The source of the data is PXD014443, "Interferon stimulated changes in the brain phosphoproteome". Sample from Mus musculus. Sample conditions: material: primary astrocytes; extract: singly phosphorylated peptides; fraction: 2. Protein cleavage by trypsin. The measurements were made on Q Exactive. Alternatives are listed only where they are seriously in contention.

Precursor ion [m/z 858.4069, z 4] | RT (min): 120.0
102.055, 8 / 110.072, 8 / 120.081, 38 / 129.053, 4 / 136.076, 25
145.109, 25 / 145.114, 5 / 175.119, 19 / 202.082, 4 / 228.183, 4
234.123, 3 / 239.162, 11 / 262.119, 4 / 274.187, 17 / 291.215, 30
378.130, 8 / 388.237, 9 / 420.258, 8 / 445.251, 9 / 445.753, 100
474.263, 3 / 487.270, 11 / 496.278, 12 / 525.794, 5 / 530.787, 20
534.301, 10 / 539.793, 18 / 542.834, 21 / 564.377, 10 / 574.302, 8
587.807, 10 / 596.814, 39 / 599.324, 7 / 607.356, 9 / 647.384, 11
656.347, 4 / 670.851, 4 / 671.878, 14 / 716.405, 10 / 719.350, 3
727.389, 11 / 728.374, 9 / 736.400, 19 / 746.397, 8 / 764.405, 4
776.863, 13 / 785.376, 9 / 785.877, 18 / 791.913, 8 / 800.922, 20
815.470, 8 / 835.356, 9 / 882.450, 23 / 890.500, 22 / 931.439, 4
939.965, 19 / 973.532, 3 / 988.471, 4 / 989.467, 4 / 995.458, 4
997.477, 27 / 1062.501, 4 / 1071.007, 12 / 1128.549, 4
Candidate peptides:
1. (itraq4)-FK(itraq4)GPGDTSNFDDYEEEEIRVS(ph)INEK(itraq4) (very high)
Modified residues: an iTRAQ 4-plex tag on the N-terminus, an iTRAQ 4-plex tag on K2, phosphorylation on S21 and an iTRAQ 4-plex tag on K25; Molecular formula: C138[13C]9H225N35[15N]3O54P; Bonds covered: 13 of 24; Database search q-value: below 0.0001; Source protein: cAMP-dependent protein kinase catalytic subunit alpha (Prkaca, P05132); Position in protein: 319-343; Species: Mus musculus; Order taken from the database: F1-K2, G3-G5, F10-D12, Y13-E14, E17-S21
Peak assignments:
291.22: y1
420.26: y2
534.30: y3
647.38: y4
656.35: y9(2+)
564.38: b2
388.24: b5(2+)
890.50: b6
445.75: b6(2+)
496.28: b7(2+)
539.79: b8(2+)
596.81: b9(2+)
785.38: b12(2+)
931.44: b14(2+)
274.19: y1-NH3
716.41: y5-H3PO4
815.47: y6-H3PO4
542.83: y8-H3PO4(2+)
607.36: y9-H3PO4(2+)
671.88: y10-H3PO4(2+)
736.40: y11-H3PO4(2+)
800.92: y12-H3PO4(2+)
882.45: y13-H3PO4(2+)
939.97: y14-H3PO4(2+)
997.48: y15-H3PO4(2+)
1071.01: y16-H3PO4(2+)
973.53: b7-H2O
487.27: b7-H2O(2+)
530.79: b8-H2O(2+)
587.81: b9-H2O(2+)
719.35: b11-NH3(2+)
776.86: b12-NH3(2+)
202.08: internal-SN
234.12: internal-NF-CO
262.12: internal-NF
378.13: internal-FDD
102.06: E immonium
120.08: F immonium
136.08: Y immonium
145.11: intact tag
785.88: b12(2+) M+1